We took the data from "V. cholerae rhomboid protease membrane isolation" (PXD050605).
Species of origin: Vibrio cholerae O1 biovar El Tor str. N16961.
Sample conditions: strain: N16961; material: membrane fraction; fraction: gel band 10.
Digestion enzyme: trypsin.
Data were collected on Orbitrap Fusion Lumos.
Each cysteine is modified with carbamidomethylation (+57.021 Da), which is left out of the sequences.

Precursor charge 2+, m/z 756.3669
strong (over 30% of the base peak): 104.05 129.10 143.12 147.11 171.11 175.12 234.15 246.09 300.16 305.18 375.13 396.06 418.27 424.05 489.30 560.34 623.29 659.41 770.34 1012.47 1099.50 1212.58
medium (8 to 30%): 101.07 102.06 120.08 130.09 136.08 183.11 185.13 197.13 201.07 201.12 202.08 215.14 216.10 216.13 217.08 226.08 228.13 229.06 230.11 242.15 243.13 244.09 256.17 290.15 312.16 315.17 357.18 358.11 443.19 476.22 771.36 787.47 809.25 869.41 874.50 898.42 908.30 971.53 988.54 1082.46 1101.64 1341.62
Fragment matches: 175.12 y1 +R | 290.15 y2 +D | 476.22 y3 +W | 623.29 y4 +F | 898.42 y6 +QF | 1012.47 y7 +N | 1099.50 y8 +S | 1212.58 y9 +L | 1341.62 y10 +E | 171.11 b2 +GI | 300.16 b3 +E | 1082.46 y8-17 | 143.12 a2 | 315.17 internal LSN | 101.07 immonium Q | 102.06 immonium E | 120.08 immonium F
Likeliest peptide: GIELSNQFFWDR (prob. 99%)
Chemical formula: C70H98N18O20
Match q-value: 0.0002
Protein match: Heme transport protein HutA (VC_A0576, Q9KM13)
Position in protein: 554-565
Species: Vibrio cholerae
Neutral mass: 1510.719 Da
Order not fixed by the main ion series: G1-I2, Q7-F8